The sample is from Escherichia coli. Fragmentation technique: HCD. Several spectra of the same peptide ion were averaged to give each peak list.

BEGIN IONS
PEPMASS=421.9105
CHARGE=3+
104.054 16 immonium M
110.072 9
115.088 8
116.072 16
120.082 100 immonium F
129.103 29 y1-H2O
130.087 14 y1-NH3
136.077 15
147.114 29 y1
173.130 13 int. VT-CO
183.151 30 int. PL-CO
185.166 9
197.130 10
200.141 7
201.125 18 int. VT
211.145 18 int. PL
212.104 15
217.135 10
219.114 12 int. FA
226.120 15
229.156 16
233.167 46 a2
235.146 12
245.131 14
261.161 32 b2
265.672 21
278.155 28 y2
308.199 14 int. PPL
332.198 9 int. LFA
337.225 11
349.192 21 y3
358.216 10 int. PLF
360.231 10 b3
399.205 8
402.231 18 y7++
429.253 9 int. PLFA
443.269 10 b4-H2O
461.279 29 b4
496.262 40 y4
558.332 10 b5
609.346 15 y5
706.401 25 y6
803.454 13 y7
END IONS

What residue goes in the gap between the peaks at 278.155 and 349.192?
The match is alanine (A): gap 71.037, residue mass 71.037.

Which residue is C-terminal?
Lysine, i.e. K.

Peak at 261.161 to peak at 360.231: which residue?
Delta = 99.070; match: valine (V) (residue mass 99.068).

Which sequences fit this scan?
1. FIVTPPLFAMK | 99%

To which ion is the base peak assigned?
The ion observed at m/z 120.082 is immonium F. It represents the immonium ion of phenylalanine.

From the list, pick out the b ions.
b2, b3, b4 and b5.